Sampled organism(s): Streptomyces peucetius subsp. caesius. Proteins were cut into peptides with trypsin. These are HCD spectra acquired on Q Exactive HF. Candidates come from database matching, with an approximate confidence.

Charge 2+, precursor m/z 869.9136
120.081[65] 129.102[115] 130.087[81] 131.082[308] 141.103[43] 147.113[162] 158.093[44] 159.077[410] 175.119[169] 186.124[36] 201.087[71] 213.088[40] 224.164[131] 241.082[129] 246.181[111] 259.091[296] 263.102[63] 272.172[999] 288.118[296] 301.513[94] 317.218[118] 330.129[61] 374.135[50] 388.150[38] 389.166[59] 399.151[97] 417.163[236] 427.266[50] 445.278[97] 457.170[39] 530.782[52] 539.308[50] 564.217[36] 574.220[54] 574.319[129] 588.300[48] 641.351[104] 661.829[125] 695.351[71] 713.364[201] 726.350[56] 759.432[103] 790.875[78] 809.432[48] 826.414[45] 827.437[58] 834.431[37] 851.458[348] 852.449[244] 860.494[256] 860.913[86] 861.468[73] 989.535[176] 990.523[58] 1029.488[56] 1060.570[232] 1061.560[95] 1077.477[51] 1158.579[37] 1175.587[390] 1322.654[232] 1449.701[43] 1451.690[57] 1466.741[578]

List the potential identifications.
* SAEEFDAETK(+57.02)EQAVK: good, 90%

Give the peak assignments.
120.081 (imm(F)), 129.102 (y1-18), 130.087 (y1-17), 131.082 (a2), 147.113 (y1), 159.077 (b2), 201.087 (int AE), 241.082 (int EE-18), 246.181 (y2), 259.091 (int EE), 263.102 (int FD), 288.118 (b3), 317.218 (y3), 330.129 (int AEE), 389.166 (a4), 399.151 (b4-18), 417.163 (b4), 427.266 (y4-18), 445.278 (y4), 530.782 (y9^2), 574.319 (y5), 588.300 (y10^2), 661.829 (y11^2), 726.350 (y12^2), 759.432 (y6), 790.875 (y13^2), 860.494 (y7), 860.913 (p-18^2), 989.535 (y8), 1060.570 (y9), 1158.579 (y10-17), 1175.587 (y10), 1322.654 (y11), 1451.690 (y12)

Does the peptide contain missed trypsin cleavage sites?
There are none.

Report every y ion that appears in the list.
y1, y2, y3, y4, y5, y6, y7, y8, y9, y10, y11, y12 and y13.

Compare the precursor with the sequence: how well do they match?
Calculated m/z: 869.9101; error: +4.0 ppm.